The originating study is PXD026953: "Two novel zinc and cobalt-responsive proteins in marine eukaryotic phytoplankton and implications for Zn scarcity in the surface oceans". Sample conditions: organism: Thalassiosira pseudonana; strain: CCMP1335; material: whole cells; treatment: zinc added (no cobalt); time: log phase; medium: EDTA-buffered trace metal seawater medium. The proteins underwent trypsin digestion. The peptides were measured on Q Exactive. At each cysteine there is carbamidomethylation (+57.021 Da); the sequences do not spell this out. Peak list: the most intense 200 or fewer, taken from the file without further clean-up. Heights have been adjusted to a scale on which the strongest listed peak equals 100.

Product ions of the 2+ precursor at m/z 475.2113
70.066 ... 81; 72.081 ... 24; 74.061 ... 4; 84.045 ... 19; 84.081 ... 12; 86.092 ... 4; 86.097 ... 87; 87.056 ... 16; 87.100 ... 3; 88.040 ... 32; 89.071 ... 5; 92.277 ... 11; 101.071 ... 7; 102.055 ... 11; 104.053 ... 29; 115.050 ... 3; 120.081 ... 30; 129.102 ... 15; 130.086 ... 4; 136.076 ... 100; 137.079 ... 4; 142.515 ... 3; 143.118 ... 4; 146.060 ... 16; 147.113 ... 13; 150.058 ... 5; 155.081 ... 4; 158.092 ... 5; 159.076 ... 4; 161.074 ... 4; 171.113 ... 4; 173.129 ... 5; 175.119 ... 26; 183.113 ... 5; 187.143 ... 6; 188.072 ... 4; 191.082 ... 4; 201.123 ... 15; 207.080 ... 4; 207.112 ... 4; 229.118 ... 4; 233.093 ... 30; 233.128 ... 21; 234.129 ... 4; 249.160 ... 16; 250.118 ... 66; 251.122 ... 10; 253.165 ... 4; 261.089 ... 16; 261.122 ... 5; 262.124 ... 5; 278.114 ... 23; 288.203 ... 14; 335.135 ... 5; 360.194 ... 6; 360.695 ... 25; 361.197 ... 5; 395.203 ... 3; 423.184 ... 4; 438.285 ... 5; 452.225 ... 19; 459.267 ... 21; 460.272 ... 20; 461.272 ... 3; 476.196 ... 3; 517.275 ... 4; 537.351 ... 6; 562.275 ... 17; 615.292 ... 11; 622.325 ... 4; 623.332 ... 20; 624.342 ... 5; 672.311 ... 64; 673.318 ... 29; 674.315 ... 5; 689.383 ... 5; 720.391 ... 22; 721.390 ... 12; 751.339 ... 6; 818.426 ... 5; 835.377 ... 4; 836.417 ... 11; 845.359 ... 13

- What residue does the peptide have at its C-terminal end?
  Arginine, symbol R.

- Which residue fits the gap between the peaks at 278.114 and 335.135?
  Observed 57.021, residue mass 57.021, matched to glycine (G).

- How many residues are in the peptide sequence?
  8 residues long.

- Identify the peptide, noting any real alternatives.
  NYGYGGYR - confident

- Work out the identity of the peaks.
    175.12 y1
  395.20 y3
  452.23 y4
  615.29 y5
  672.31 y6
  835.38 y7
  278.11 b2
  335.14 b3
  158.09 y1-NH3
  261.09 b2-NH3
  87.06 a1
  250.12 a2
  136.08 immonium Y
  137.08 immonium Y iso1
  251.12 a2 iso1
  673.32 y6 iso1

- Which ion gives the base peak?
  The peak at m/z 136.076 is the ion immonium Y, which here means the immonium ion of tyrosine.

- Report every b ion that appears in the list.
  b2 and b3.